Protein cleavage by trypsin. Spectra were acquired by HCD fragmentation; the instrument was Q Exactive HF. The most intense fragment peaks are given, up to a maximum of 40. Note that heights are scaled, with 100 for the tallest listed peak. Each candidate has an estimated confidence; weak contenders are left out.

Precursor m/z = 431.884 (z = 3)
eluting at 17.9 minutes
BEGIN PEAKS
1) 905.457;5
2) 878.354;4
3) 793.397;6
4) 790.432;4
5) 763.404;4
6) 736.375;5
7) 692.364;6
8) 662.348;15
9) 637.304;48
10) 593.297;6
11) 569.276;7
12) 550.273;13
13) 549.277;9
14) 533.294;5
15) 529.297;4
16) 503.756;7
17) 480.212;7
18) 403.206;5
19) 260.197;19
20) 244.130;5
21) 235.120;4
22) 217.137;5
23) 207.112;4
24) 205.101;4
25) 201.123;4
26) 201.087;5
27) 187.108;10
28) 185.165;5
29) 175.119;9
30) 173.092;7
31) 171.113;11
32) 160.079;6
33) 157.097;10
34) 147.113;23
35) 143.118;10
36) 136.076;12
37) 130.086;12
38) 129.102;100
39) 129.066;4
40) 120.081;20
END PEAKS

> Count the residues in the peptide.
12 residues.

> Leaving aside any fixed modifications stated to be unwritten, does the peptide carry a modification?
No, none.

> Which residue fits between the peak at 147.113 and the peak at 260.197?
The residue matching the gap of 113.084 is leucine or isoleucine (L/I), residue mass 113.084.

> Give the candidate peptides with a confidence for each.
GVMTDKEASDLK
Confidence: 99%

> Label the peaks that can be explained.
| m/z | ion |
|---|---|
| 129.10 | a2 |
| 130.09 | y1-NH3 |
| 147.11 | y1 |
| 157.10 | b2 |
| 173.09 | EA-CO internal |
| 201.09 | EA internal |
| 244.13 | DK internal |
| 260.20 | y2 |
| 503.76 | y9^2 |
| 533.29 | y5 |
| 569.28 | y10^2 |
| 790.43 | y7 |
| 905.46 | y8 |

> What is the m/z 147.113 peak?
What appears at m/z 147.113 is y1, namely the last residue (K), charge 1+.

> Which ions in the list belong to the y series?
y1, y2, y5, y7, y8, y9 and y10.

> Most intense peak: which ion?
The annotation at m/z 129.102 is a2, which stands for the first 2 residues (GV), charge 1+, minus CO.

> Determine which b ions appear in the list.
b2.